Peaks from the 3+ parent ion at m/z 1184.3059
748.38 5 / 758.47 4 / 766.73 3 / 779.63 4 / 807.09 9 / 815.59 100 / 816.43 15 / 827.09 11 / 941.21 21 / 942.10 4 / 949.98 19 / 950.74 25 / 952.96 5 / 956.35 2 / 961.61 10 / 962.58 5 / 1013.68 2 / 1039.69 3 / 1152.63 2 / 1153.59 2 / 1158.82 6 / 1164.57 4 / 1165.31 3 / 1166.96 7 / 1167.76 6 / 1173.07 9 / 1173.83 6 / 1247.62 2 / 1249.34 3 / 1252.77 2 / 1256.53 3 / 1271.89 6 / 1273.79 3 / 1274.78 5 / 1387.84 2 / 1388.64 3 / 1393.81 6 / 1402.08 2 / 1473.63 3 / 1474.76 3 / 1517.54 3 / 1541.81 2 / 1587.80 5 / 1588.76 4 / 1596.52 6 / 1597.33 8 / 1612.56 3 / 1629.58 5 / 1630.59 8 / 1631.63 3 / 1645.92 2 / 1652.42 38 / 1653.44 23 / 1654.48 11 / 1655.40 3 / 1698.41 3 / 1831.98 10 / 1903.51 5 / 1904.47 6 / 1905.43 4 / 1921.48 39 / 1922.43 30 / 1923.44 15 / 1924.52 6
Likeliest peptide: RSDILLSLRPLHIDGPDHKLHLFENPAFSGR - 0.90
PTMs: none | Chemical formula: C160H252N48O44 | Calculated mass: 3549.8957 Da | Intensity explained: 52% | Cleavages seen: 4 of 30 | Neutral mass: 3549.896 Da | Residues the ladder does not order: R1-D3, I4-D14, G15-D17, H18-E24, N25-R31
Assigned peaks: [(1652.42, "y(14)"), (1921.48, "y(17) +GPD"), (961.61, "y(17)^2"), (1597.33, "y(28)^2"), (1629.58, "b(14)"), (815.59, "b(14)^2"), (949.98, "b(17)^2 +GPD"), (1402.08, "b(24)^2"), (1612.56, "b(14)-17"), (941.21, "b(17)-17^2 or b(17)-18^2"), (1653.44, "y(14) M+1"), (1922.43, "y(17) M+1")]

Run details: Species sampled: Rattus norvegicus. The study tests whether topical eye drops of DHED, a retina-targeted prodrug of 17β-estradiol, protect visual function and the retinal proteome after optic nerve crush in ovariectomized middle-aged female Brown Norway rats. Retinas from crushed and contralateral eyes of sham-operated rats, crushed eyes of ovariectomized rats given DHED or vehicle, and retinas of young intact females as a reference were analysed by label-free shotgun proteomics. Sample details: strain: Brown Norway; material: retina. Proteins were proteolysed with trypsin. MS instrument: LTQ Orbitrap Velos. Expect fragment mass errors of up to 0.5 m/z.